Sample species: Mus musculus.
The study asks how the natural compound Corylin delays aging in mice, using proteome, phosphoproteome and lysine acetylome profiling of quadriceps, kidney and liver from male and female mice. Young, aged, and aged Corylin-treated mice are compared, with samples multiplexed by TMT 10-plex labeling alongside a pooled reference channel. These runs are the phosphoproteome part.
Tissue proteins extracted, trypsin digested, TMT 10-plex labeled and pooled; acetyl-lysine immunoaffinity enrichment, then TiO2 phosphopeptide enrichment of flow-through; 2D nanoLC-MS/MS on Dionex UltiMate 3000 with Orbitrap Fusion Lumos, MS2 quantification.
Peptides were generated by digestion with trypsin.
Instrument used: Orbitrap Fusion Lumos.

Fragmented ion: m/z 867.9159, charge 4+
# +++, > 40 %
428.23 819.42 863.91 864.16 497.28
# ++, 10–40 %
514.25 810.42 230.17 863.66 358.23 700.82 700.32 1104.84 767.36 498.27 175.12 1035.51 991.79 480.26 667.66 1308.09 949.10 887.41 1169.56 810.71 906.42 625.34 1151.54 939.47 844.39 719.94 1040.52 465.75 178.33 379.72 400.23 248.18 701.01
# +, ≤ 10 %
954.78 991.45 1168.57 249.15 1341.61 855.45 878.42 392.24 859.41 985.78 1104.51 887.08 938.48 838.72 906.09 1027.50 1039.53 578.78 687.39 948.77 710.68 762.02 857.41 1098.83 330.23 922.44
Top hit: [TMT6plex]-QPREDGNEEDK[TMT6plex]ENQGDETQ[Deamidated]GQQPPQR (low, 50%); or [TMT6plex]-QPREDGN[Deamidated]EEDK[TMT6plex]ENQGDETQGQQPPQR (low, 40%)
The site of the modification is ambiguous.
Precursor neutral mass: 3467.634 Da
Marked peaks (first sequence): 428.23 (b5²⁺); 863.91 (precursor-NH3⁴⁺ isotope); 864.16 (precursor-NH3⁴⁺ 2nd isotope); 497.28 (y4); 810.42 (y7); 230.17 (cleaved tag); 863.66 (precursor-NH3⁴⁺); 358.23 (b1); 700.82 (b10²⁺ isotope); 700.32 (b10²⁺); 767.36 (b16³⁺); 175.12 (y1); 1035.51 (y16²⁺); 991.79 (b22³⁺ isotope); 480.26 (y4-NH3); 949.10 (b21³⁺ isotope); 887.41 (b19³⁺ isotope); 1169.56 (y10); 906.42 (b20³⁺ isotope); 625.34 (y5); 1151.54 (y10-H2O); 939.47 (y8); 1040.52 (y9); 400.23 (y3); 991.45 (b22³⁺); 249.15 (y4²⁺); 1341.61 (y12); 855.45 (b5); 887.08 (b19³⁺); 906.09 (b20³⁺); 948.77 (b21³⁺); 330.23 (a1); 922.44 (y8-NH3)